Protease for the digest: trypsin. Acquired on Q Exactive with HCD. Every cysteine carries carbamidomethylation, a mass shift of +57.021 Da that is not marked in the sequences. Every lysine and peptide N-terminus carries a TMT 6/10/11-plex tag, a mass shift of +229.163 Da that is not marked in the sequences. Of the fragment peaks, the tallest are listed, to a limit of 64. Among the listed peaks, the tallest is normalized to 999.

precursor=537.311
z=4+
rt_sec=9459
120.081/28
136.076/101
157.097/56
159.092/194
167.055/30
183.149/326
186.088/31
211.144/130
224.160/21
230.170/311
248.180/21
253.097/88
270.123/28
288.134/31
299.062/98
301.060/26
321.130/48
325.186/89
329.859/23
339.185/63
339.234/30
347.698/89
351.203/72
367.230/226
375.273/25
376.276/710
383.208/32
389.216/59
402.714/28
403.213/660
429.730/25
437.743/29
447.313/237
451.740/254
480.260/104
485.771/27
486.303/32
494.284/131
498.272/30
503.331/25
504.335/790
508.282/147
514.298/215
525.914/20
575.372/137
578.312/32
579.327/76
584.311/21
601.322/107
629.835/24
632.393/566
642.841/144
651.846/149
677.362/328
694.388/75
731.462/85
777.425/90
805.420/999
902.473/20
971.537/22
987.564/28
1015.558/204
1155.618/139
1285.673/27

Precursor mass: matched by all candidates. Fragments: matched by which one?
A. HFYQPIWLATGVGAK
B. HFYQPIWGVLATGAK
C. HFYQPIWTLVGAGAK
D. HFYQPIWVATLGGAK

Option: C; peptide: HFYQPIWTLVGAGAK. A count of matched b and y ions gives 15 for A, 16 for B, 19 for C and 15 for D.

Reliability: 99%
Assigned peaks:
Imm-F 120.081
Imm-Y 136.076
int VG 157.097
Imm-W 159.092
int PI-28 183.149
int GAG 186.088
int PI 211.144
y2^2 224.160
cleaved tag 230.170
int WT-18 270.123
int WT 288.134
b3^2 339.185
a1 339.234
b1 367.230
y1 376.276
b4^2 403.213
y2 447.313
b5^2 451.740
a2 486.303
int PIWT 498.272
y3 504.335
b6^2 508.282
b2 514.298
y4 575.372
b7^2 601.322
y5 632.393
b8-18^2 642.841
b8^2 651.846
b3 677.362
y6 731.462
b11-18^2 777.425
b4 805.420
b5 902.473
a6 987.564
b6 1015.558